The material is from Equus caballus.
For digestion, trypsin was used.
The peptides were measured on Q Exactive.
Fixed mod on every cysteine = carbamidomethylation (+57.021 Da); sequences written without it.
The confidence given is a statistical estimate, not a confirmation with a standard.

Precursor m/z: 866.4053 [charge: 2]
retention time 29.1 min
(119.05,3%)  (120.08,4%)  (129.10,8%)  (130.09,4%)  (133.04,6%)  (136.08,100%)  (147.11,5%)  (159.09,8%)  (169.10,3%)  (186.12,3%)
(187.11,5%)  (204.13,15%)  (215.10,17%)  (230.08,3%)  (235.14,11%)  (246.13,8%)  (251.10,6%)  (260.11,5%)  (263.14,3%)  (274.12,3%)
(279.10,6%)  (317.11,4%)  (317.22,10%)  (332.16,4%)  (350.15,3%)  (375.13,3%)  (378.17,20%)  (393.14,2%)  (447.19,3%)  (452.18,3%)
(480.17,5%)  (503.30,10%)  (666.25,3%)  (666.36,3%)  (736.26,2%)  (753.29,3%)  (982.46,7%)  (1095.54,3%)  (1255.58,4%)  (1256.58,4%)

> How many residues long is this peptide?
It has 14 residues.

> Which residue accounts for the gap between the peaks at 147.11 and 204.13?
Gap 57.02: glycine (G), residue mass 57.02.

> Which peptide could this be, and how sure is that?
VDYVCISDNYWLGK (99%)

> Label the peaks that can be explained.
| m/z | ion |
|---|---|
| 129.10 | y1-H2O |
| 130.09 | y1-NH3 |
| 133.04 | imm. C(cam) |
| 136.08 | imm. Y |
| 147.11 | y1 |
| 159.09 | imm. W |
| 186.12 | y2-H2O |
| 187.11 | a2 |
| 204.13 | y2 |
| 215.10 | b2 |
| 230.08 | int(DN) |
| 235.14 | int(YV-CO) |
| 246.13 | int(CI-CO) |
| 251.10 | int(DY-CO) |
| 260.11 | int(VC) |
| 263.14 | int(YV) |
| 274.12 | int(CI) |
| 279.10 | int(DY) |
| 317.11 | int(SDN) |
| 317.22 | y3 |
| 350.15 | int(YW) |
| 378.17 | b3 |
| 393.14 | int(DNY) |
| 480.17 | int(SDNY) |
| 503.30 | y4 |
| 666.36 | y5 |
| 982.46 | y8 |
| 1095.54 | y9 |
| 1255.58 | y10 |
| 1256.58 | y10 isotope |

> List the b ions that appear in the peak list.
b2 and b3.

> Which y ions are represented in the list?
y1, y2, y3, y4, y5, y8, y9 and y10.

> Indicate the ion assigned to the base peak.
At m/z 136.08: imm. Y, corresponding to the immonium ion of tyrosine.

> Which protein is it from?
Cytosolic non-specific dipeptidase (CNDP2, F7B5P1), residues 188 to 201.